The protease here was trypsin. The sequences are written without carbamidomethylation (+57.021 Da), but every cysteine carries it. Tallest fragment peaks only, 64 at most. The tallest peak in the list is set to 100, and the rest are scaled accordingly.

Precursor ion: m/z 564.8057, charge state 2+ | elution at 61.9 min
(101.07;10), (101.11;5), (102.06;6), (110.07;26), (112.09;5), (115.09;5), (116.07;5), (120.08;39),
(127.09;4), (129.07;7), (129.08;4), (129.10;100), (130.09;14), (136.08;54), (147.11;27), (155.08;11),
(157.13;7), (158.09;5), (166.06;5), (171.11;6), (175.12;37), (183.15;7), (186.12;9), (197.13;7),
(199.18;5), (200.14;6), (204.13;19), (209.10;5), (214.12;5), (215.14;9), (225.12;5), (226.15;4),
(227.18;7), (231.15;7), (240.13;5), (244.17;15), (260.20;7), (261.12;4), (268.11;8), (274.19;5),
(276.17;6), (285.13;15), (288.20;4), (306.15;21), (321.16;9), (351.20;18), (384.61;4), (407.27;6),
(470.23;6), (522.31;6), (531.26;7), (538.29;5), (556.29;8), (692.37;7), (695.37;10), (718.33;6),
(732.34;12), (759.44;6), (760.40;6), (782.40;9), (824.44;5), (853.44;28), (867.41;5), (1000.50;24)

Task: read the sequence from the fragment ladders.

Neutral mass 1127.597 Da (precursor m/z 564.8057, 2+).

From a start of water plus a proton (19.018), the y ions read from the C-terminal end:
y1 147.11: +128.09 = K
y2 204.13: +57.02 = G
y3 351.20: +147.07 = F
y? 695.37: +344.17 = an unassigned stretch
y? 782.40: +87.03 = S
y? 853.44: +71.04 = A
y? 1000.50: +147.06 = F
Delta mass, final y ion to intact peptide (MH+): 128.10 = K

Combined: KFAS(344.17 Da)FGK. These steps give only the mass of each gap.

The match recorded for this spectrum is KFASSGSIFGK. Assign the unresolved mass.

The gap of 344.17 is SGSI, calculated 344.170.
Whole peptide: calculated 1127.598 Da, measured 1127.597.

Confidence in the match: firm
Fragment annotation:
ion	m/z
a1	101.11
imm F	120.08
y1-H2O	129.10
y1-NH3	130.09
y1	147.11
y2-H2O	186.12
y2	204.13
b2	276.17
internal-FAS	306.15
y3	351.20
p-NH3 2+	556.29
y7	695.37
b8-H2O	760.40
y8	782.40
y9	853.44
y10	1000.50